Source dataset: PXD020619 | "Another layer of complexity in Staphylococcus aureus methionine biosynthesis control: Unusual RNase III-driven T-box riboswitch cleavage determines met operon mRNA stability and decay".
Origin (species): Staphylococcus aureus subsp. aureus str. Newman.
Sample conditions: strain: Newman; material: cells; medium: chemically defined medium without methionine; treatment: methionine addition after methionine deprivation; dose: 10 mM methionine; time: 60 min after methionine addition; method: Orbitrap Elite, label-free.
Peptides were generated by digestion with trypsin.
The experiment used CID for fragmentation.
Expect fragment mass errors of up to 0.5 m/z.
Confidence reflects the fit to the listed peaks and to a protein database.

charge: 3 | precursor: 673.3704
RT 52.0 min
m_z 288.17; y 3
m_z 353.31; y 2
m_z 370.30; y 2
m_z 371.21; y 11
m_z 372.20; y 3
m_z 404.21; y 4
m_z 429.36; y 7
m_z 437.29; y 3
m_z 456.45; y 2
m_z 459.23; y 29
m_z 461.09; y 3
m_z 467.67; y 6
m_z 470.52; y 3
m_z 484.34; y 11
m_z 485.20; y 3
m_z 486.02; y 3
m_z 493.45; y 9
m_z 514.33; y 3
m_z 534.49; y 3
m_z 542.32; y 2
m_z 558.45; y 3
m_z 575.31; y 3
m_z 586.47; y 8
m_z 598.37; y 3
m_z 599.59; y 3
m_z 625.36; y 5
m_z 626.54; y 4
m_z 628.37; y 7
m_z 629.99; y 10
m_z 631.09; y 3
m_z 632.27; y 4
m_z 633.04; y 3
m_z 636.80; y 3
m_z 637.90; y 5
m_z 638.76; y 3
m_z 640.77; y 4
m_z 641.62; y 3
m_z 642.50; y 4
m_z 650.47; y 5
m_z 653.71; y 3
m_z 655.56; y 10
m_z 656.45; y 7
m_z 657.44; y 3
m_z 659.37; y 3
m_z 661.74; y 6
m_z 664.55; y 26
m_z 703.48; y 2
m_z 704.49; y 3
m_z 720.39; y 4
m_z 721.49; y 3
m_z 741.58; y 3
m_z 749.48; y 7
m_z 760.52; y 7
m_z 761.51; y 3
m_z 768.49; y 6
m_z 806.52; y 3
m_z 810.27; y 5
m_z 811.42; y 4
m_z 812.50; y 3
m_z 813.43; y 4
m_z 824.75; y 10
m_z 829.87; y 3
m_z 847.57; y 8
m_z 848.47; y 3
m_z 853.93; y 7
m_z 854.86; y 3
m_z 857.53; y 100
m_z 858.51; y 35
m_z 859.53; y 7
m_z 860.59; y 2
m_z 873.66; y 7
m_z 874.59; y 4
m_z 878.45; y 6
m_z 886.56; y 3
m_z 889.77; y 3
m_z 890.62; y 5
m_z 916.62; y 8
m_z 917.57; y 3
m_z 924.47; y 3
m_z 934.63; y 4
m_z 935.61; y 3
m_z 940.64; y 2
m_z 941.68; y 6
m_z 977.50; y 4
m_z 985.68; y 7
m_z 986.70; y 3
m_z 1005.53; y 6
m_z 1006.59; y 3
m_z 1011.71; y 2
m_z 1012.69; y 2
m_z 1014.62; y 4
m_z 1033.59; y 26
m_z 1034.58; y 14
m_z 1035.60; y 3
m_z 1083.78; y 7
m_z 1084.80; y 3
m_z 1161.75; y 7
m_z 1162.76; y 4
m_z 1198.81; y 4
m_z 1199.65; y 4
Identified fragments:
| m/z | ion |
|---|---|
| 575.31 | y5 |
| 703.48 | y6 |
| 760.52 | y7 |
| 857.53 | y8 |
| 985.68 | y9 |
| 493.45 | y9^2 |
| 586.47 | y11^2 |
| 824.75 | y15^2 |
| 371.21 | b3 |
| 484.34 | b4 |
| 847.57 | b7 |
| 1033.59 | b9 |
| 1161.75 | b10 |
| 629.99 | b11^2 |
| 916.62 | b8-H2O |
| 372.20 | b3 isotope |
| 485.20 | b4 isotope |
| 761.51 | y7 isotope |
| 848.47 | b7 isotope |
| 858.51 | y8 isotope |
| 986.70 | y9 isotope |
| 1034.58 | b9 isotope |
| 1162.76 | b10 isotope |
Candidate peptides:
#1 RVDIP(ox)SYSVKPGQTISVR (prob. 70%)